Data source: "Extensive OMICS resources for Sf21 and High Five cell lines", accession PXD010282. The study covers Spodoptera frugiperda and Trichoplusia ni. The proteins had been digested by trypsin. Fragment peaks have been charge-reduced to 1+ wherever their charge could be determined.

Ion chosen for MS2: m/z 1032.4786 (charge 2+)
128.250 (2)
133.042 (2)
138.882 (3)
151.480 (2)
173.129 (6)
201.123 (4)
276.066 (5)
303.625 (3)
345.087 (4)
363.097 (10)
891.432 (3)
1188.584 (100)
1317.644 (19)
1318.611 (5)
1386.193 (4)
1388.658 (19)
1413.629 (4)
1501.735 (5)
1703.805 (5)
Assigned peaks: immonium C(cam) = 133.042; a2 = 173.129; b2 = 201.123; internal-C(cam)D = 276.066; internal-C(cam)DS-H2O = 345.087; internal-C(cam)DS = 363.097; y9 = 1188.584; y11 = 1388.658; y12 = 1501.735; y14 = 1703.805
Best hit: TVC(cam)DSLAEPGFSYYWLR (highly likely, 90%)
Modifications: carbamidomethylation on C3
Elemental formula: C95H134N22O28S
Matched intensity: 78%
Bond coverage: 5 of 16
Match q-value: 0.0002
Protein's organism: Trichoplusia ni
Observed mass: 2062.943 Da
Order taken from the database: T1-V2, D4-S5, A7-E8, P9-R17